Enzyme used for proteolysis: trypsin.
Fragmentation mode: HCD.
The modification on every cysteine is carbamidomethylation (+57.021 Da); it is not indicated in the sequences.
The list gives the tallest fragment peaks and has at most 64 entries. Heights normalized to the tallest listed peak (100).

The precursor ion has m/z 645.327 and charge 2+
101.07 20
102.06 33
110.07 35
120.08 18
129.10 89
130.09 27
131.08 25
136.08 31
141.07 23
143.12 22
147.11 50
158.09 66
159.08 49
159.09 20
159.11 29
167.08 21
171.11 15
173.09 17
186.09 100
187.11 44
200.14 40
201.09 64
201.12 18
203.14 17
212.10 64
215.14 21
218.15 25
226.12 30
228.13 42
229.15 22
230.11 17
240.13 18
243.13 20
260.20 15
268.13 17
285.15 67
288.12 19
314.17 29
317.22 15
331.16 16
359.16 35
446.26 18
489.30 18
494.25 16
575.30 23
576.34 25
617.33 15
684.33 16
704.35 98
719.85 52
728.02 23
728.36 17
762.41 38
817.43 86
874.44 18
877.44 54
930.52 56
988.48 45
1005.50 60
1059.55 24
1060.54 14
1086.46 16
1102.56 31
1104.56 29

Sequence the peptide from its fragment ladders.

For precursor m/z 645.327 and charge 2+: neutral mass 1288.639 Da.

From the C-terminus, the y series, with water plus one proton (19.018) as its origin:
y1 147.11: +128.09 = K
y2 260.20: +113.09 = L/I
y4 489.30: +229.10 = maybe Q + T; order not shown
y5 576.34: +87.04 = S
y6 762.41: +186.07 = W
y7 877.44: +115.03 = D
y8 1005.50: +128.06 = Q
y9 1104.56: +99.06 = V
The gap from the last y ion to the whole peptide (MH+) is 185.09, which corresponds to maybe A + N, or G + Q; order not shown

b ladder, starting at 1.007 for a proton, read from the N-terminus:
b2 186.09: +185.08 = maybe A + N, or G + Q; order not shown
b3 285.15: +99.06 = V

Combined: [185.08 Da]VQDWS[229.10 Da]LK. These steps give only the mass of each gap. Mass does not tell L from I, so L stands for either.

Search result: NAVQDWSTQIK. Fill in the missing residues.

- NA: calculated 185.080, observed 185.08
- TQ: calculated 229.106, observed 229.10
The whole peptide comes to 1288.641 Da, against 1288.639 measured.

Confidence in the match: near certain
Fragment annotation:
101.07,Q immonium
129.10,y(1)-H2O+
130.09,y(1)-NH3+
147.11,y(1)+
158.09,a(2)+
159.09,W immonium
186.09,b(2)+
260.20,y(2)+
268.13,b(3)-NH3+
285.15,b(3)+
489.30,y(4)+
494.25,y(8)-H2O++
576.34,y(5)+
762.41,y(6)+
877.44,y(7)+
988.48,y(8)-NH3+
1005.50,y(8)+
1104.56,y(9)+